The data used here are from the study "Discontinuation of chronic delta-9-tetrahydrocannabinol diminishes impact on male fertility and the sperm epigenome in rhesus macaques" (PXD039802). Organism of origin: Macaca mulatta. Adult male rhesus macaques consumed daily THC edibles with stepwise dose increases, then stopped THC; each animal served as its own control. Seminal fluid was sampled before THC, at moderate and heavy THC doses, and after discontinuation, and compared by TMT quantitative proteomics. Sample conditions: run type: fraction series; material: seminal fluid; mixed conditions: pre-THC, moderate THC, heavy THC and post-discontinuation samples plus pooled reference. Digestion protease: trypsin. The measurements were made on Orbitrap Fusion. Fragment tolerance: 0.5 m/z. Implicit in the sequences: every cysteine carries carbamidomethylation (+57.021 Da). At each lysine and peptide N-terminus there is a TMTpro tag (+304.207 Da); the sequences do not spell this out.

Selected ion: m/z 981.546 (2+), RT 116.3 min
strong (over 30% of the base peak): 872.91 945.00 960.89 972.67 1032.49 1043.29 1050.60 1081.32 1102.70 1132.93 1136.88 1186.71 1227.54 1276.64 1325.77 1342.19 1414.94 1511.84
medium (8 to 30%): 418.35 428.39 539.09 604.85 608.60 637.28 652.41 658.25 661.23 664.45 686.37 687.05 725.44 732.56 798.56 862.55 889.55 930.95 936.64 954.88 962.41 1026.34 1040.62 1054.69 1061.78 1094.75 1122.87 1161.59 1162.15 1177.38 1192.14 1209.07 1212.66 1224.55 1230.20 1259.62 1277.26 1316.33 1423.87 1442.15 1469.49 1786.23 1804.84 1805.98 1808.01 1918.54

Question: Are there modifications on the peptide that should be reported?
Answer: No modification to report.

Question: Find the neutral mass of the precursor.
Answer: It comes to 1961.077 Da, via (m/z − 1.00728) × 2.

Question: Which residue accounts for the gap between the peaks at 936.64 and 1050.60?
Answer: Spacing 113.96 -> asparagine (N), residue mass 114.04.

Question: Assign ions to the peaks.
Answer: 637.28 y2; 658.25 a3; 686.37 b3; 732.56 y3-H2O; 936.64 y4; 972.67 precursor-H2O 2+; 1050.60 y5; 1161.59 y6-H2O; 1212.66 b7; 1259.62 y7-NH3; 1276.64 y7; 1325.77 b8; 1423.87 y8; 1511.84 b9

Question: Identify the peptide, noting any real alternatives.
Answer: SFFPENWLWK
Probability correct: 99%

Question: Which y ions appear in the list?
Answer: y2, y4, y5, y7 and y8.